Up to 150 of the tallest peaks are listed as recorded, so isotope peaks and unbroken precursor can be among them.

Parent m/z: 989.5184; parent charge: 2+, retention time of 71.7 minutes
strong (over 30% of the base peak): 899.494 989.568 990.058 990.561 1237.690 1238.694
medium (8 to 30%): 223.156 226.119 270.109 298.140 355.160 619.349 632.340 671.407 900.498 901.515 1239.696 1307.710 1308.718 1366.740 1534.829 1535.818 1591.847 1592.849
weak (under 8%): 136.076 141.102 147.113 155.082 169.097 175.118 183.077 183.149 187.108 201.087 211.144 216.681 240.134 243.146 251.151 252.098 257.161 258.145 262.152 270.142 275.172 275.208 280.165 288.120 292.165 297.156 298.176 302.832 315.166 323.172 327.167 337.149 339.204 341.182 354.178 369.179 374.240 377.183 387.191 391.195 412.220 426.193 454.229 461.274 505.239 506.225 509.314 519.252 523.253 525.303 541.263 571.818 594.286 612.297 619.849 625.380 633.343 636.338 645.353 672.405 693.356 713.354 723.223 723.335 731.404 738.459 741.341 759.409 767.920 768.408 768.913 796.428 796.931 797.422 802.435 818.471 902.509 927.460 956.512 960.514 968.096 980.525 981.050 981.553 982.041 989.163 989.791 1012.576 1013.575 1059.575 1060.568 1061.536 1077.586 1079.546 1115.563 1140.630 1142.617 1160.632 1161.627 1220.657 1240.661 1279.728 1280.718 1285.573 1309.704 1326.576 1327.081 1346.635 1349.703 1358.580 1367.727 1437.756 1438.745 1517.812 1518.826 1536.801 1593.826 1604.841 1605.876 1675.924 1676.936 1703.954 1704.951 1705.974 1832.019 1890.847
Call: EASVGPAQ[Deamidated]PQLPAVLQESR
Match confidence: secure, 99%
Could also be: nothing close
Mods: deamidation on Q8 | Molecular formula: C85H140N24O30 | Calculated mass: 1977.0167 Da | Precursor mass error: +2.8 ppm | Source protein: 2-oxoglutarate dehydrogenase-like, mitochondrial (Ogdhl, E9Q7L0) | Organism: Mus musculus | Precursor neutral mass: 1977.022 Da | Residues whose order the peaks leave open: E1-A2
Marked peaks: [(1237.690, "y11"), (1238.694, "y11 isotope"), (899.494, "y8"), (900.498, "y8 isotope"), (1239.696, "y11 2nd isotope"), (1591.847, "y15"), (355.160, "int. Q[Deamidated]PQ"), (226.119, "int. PQ"), (1534.829, "y14"), (1366.740, "y12"), (1592.849, "y15 isotope"), (298.140, "int. PAQ[Deamidated]"), (632.340, "y5"), (619.349, "y11++"), (270.109, "b3-H2O"), (258.145, "int. ASV"), (1012.576, "y9"), (339.204, "int. PQL"), (594.286, "b7-H2O"), (767.920, "y14++"), (519.252, "y4"), (796.428, "y15++"), (619.849, "y11++ isotope"), (426.193, "b5-H2O"), (523.253, "b6-H2O"), (169.097, "int. PA"), (796.931, "y15++ isotope"), (369.179, "b4-H2O"), (288.120, "b3"), (741.341, "b8"), (262.152, "y2"), (1518.826, "y14-NH3 isotope"), (155.082, "int. GP"), (723.335, "b8-H2O"), (187.108, "int. SV"), (341.182, "int. SVGP"), (240.134, "int. ASV-H2O"), (1013.575, "y9 isotope"), (1517.812, "y14-NH3"), (980.525, "precursor-H2O++"), (636.338, "int. PAQ[Deamidated]PQL"), (1079.546, "b11"), (612.297, "b7"), (391.195, "y3"), (731.404, "y6"), (183.149, "int. LP-CO"), (183.077, "b2-H2O"), (211.144, "int. LP"), (802.435, "y7"), (201.087, "b2"), (759.409, "y14-NH3++"), (141.102, "int. PA-CO"), (1220.657, "y11-NH3"), (1061.536, "b11-H2O"), (1140.630, "y10"), (1437.756, "y13"), (387.191, "b4"), (633.343, "y5 isotope"), (1349.703, "y12-NH3"), (175.118, "y1"), (541.263, "b6"), (315.166, "int. ASVG")]

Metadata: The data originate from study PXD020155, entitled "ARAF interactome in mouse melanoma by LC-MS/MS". Biological source: Mus musculus. Sample details: strain: NRAS-mutated mouse melanoma cells; material: cultured melanoma cells; medium: HAM F-12 with 10% fetal bovine serum; extract: anti-ARAF immunoprecipitation, on-bead tryptic digest. Cleaved with trypsin. Note that the data were acquired on Q Exactive HF-X with HCD fragmentation.